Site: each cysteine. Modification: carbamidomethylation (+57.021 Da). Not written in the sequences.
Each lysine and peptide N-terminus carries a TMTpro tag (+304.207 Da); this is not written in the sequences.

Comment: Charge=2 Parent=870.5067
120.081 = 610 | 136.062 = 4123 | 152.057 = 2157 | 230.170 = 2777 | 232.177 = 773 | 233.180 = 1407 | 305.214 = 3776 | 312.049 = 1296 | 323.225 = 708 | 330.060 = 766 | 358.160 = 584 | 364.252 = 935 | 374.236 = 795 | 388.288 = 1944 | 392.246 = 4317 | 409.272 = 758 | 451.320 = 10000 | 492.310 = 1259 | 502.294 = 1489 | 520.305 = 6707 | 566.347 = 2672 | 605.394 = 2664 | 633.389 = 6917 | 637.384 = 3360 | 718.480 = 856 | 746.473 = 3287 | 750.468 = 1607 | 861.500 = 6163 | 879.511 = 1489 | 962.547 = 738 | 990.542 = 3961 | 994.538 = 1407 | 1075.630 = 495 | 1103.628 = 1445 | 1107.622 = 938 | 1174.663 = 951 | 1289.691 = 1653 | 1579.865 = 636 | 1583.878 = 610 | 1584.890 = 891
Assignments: y1 +K = 451.320 | y2 +D = 566.347 | y3 +A = 637.384 | y4 +L = 750.468 | y5 +E = 879.511 | y6 +D = 994.538 | y7 +I = 1107.622 | b1 +S = 392.246 | b2 +Q = 520.305 | b3 +L = 633.389 | b4 +I = 746.473 | b5 +D = 861.500 | b6 +E = 990.542 | b7 +L = 1103.628 | b8 +A = 1174.663 | b9 +D = 1289.691 | b2-H2O = 502.294 | a1 = 364.252 | a2 = 492.310 | a3 = 605.394 | a4 = 718.480 | a6 = 962.547 | a7 = 1075.630 | internal-IDE = 358.160 | cleaved tag = 305.214
Ranked matches:
  SQLIDELADK - almost certain
Modified residues: only the fixed ones
Elemental formula: C64[13C]14H132N14[15N]4O25
Mass error: +1.5 ppm
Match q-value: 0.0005

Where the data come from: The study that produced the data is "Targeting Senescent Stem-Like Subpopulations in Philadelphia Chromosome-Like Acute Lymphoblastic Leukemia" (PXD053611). Species sampled: Mus musculus. Experimental condition: run type: fraction series; material: leukemia cells from xenograft; health: CRLF2-rearranged Ph-like B-cell acute lymphoblastic leukemia; treatment: ruxolitinib in vivo; extract: TiO2 phosphopeptide enrichment; mixed channels: ruxolitinib 0, 3, 7, 28, 56 days in two xenograft models; fraction: 2. The proteins underwent trypsin digestion. Measured on Q Exactive HF (HCD).